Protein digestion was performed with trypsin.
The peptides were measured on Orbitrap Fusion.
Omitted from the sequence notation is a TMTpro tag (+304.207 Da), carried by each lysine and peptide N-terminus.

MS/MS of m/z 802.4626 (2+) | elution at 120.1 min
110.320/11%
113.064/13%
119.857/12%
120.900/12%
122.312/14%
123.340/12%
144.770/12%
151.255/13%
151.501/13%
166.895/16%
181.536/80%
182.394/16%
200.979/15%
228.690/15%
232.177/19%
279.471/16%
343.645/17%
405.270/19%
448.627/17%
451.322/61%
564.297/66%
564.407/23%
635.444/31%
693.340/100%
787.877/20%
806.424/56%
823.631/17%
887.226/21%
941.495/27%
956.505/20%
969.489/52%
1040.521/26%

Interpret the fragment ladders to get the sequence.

Precursor at m/z 802.4626 and 2+, hence neutral mass 1602.911 Da.

Series: y; read from: C-terminus; start: water plus a proton (19.018):
y1 451.322: +432.304 = K(+304.21)
y2 564.407: +113.085 = L/I
y3 635.444: +71.037 = A
Beyond the last y ion, up to the whole peptide (MH+): 968.47 = a stretch of undetermined residues

Take a proton (1.007) as the start and read the b series from the N-terminus:
b ion 564.297: +563.290 = perhaps M + Q, after taking off the terminal +304.21 (order unknown)
b ion 693.340: +129.043 = E
b ion 806.424: +113.084 = L/I
b ion 969.489: +163.065 = Y
b ion 1040.521: +71.032 = A
Whole peptide (MH+, less water) minus the last b ion: 545.39 = perhaps K(+304.21) + L/I (order unknown)

So far the sequence reads {563.290}ELYALK, with masses in place of the unread parts. Read L as L or I.

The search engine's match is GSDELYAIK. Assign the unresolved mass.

The gap of 563.290 is (+304.21)-GSD, calculated 563.288.
Calculated mass 1602.911 Da; observed 1602.911 Da.

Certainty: 99%
What each peak is:
  451.32 y1
  564.30 b3
  564.41 y2
  635.44 y3
  693.34 b4
  806.42 b5
  941.50 a6
  969.49 b6
  1040.52 b7